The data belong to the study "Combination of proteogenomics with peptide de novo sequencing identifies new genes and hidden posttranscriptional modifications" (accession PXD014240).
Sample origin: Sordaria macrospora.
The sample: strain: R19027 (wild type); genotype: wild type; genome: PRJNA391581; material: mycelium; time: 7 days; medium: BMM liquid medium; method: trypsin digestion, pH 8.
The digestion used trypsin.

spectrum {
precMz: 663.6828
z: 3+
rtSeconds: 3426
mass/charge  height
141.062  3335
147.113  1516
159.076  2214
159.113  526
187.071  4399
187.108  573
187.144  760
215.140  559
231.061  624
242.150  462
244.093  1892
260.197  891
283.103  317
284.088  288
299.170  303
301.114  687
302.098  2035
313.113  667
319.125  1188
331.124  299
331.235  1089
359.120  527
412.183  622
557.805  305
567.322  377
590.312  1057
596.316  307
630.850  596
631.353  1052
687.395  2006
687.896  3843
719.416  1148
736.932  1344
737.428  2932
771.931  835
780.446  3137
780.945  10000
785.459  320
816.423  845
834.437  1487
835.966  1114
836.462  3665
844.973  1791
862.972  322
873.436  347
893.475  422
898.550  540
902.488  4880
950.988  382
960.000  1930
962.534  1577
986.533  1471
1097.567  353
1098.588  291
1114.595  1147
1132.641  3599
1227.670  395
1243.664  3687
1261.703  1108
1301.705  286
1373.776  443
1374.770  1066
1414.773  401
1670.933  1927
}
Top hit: ADDQSVIQGLKDKMEALK
Chance of being right: 99%
Could also be: nothing close
Molecular formula: C84H145N23O30S | Bonds covered: 13 of 17 | Precursor neutral mass: 1988.027 Da | Residues the ladder does not order: A1-D2, G9-L10, K13-E15
Assignments:
  147.113 y1
  159.076 a2
  159.113 int(SV-CO)
  187.071 b2
  187.108 int(SV)
  231.061 int(DD)
  242.150 int(IQ)
  244.093 int(DQ)
  260.197 y2
  284.088 b3-H2O
  299.170 int(IQG)
  302.098 b3
  313.113 int(DQS-H2O)
  331.124 int(DQS)
  331.235 y3
  359.120 int(DDQ)
  630.850 y11++
  687.395 y12++
  719.416 y6
  736.932 y13++
  771.931 y14-NH3++
  780.446 y14++
  816.423 y7-H2O
  834.437 y7
  835.966 y15-NH3++
  893.475 y16-NH3++
  950.988 y17-NH3++
  962.534 y8
  1132.641 y10
  1243.664 y11-NH3
  1373.776 y12